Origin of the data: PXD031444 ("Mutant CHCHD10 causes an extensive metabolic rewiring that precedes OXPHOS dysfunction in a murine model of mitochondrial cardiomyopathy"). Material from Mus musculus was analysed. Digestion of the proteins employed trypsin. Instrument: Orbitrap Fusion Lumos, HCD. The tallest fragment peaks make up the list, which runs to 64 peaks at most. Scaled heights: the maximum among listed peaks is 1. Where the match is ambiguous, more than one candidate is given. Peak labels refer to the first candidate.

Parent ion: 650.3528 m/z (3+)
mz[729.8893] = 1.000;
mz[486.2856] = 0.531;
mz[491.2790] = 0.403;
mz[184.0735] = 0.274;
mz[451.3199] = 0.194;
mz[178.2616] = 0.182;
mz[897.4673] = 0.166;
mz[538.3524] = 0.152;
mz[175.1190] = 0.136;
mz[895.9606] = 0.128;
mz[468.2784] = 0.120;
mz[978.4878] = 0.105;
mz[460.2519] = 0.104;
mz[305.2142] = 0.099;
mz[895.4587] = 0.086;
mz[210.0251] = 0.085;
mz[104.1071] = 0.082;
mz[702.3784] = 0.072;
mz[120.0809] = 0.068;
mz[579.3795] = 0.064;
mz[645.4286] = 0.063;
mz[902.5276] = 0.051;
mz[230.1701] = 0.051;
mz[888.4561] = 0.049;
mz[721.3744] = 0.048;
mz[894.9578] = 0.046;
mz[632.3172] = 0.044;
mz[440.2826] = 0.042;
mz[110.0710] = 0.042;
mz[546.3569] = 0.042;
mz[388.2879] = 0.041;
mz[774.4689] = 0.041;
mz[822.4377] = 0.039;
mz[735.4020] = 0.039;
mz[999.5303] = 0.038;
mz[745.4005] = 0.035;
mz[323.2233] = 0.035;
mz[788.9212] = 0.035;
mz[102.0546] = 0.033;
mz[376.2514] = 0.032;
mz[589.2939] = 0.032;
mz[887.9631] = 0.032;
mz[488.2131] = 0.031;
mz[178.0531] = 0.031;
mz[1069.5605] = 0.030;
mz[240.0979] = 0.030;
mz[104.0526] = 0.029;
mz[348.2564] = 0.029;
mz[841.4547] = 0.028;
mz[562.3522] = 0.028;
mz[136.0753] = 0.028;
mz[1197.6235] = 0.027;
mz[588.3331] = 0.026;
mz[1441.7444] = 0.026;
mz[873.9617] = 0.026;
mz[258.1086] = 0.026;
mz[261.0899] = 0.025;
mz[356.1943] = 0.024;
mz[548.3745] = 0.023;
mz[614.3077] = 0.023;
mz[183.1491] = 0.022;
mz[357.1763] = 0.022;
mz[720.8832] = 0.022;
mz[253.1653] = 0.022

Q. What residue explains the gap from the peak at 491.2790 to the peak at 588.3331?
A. The spacing comes out at 97.0541. That corresponds to proline (P), residue mass 97.0528.

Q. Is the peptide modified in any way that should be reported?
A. Yes (a TMTpro tag on the N-terminus).

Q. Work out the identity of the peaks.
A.
immonium E	102.0546
immonium F	120.0809
y1	175.1190
whole tag	305.2142
a1	348.2564
y3-NH3	356.1943
int(QDL)	357.1763
b1	376.2514
y4	460.2519
y8 2+	486.2856
int(DPFQ)	488.2131
b2	491.2790
b3	588.3331
y5	589.2939
y6	702.3784
y12-H2O 2+	720.8832
y12-NH3 2+	721.3744
y12 2+	729.8893
b4	735.4020
b10 2+	745.4005
b11 2+	788.9212
y7-NH3	841.4547
b13 2+	887.9631
b6	978.4878
y9-NH3	1069.5605
y10-NH3	1197.6235
y12-NH3	1441.7444

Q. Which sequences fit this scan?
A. [+304.2071]-ADPFQDLRLESPTR [99%]

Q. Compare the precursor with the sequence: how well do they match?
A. Since the calculated m/z is 650.3519, the error works out to +1.4 ppm.